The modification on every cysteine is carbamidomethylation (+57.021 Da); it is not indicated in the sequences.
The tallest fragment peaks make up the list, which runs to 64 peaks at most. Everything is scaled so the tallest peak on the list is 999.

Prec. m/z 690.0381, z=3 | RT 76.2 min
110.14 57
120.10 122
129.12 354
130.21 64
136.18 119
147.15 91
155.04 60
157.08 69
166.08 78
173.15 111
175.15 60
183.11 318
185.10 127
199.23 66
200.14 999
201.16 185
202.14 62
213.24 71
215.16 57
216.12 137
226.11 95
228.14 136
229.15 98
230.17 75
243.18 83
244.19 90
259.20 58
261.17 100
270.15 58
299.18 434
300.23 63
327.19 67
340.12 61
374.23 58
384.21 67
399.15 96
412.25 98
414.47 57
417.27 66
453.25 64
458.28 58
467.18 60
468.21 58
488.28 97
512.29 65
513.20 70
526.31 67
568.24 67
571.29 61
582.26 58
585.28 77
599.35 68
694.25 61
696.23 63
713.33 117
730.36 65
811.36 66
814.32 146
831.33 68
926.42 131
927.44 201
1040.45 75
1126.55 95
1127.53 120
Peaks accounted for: nothing assigned
Putative IDs: none found

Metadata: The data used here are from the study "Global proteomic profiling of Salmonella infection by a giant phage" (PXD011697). Origin (species): Salmonella phage SPN3US. Sample conditions: material: cells; medium: M9CA medium with glucose. Proteolysis: trypsin. Which instrument? Orbitrap Fusion Lumos. Fragment masses are of low resolution, good to about 0.5 m/z.